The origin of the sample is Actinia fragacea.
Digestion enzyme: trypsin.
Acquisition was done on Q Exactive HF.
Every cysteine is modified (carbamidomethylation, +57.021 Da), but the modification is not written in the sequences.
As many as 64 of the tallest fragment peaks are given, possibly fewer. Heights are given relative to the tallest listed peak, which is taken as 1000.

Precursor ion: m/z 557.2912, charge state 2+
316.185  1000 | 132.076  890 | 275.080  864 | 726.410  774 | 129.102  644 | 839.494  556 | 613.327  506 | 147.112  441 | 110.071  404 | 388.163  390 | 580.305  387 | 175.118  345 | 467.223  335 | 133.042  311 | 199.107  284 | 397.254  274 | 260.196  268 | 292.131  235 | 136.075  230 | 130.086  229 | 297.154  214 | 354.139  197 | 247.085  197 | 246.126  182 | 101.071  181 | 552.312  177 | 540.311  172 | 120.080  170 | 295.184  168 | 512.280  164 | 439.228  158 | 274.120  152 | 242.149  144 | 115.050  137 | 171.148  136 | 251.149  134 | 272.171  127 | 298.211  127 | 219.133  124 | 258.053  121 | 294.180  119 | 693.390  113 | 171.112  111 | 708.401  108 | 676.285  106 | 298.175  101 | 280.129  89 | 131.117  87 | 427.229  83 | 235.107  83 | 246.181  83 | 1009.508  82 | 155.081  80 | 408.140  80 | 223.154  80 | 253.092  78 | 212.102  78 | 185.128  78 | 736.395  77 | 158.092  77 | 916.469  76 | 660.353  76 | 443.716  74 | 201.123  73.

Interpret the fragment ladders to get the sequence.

A precursor at m/z 557.2912 with charge 2+ means a neutral mass of 1112.568 Da.

Beginning at water plus a proton (19.018), read the y ions from the C-terminus:
y1 147.112: +128.094 = K
y2 260.196: +113.084 = L/I
y3 397.254: +137.058 = H
y4 512.280: +115.026 = D
y5 613.327: +101.047 = T
y6 726.410: +113.083 = L/I
y7 839.494: +113.084 = L/I
Between the last y ion and the whole peptide (MH+): 274.08 = perhaps C(+57.02) + N (order unknown)

b ladder, read from the N-terminal end, beginning with a proton (1.007):
b2 275.080: +274.073 = perhaps C(+57.02) + N (order unknown)
b3 388.163: +113.083 = L/I

What the steps support is <274.073>LLTDHLK; they leave the rest open. L is written for L/I.

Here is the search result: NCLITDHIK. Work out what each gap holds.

274.073: NC(+57.02), 274.074 by calculation
Its calculated mass is 1112.565 Da, and the precursor gives 1112.568.

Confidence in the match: 99%
Peak identities:
y(1): 147.112
y(2): 260.196
y(3): 397.254
y(4): 512.280
y(5): 613.327
y(6): 726.410
y(7): 839.494
b(2): 275.080
b(3): 388.163
y(1)-H2O: 129.102
y(1)-NH3: 130.086
y(6)-H2O: 708.401
b(2)-NH3: 258.053
a(2): 247.085
int(TDH): 354.139
int(ITDH): 467.223
Imm-H: 110.071
Imm-C(cam): 133.042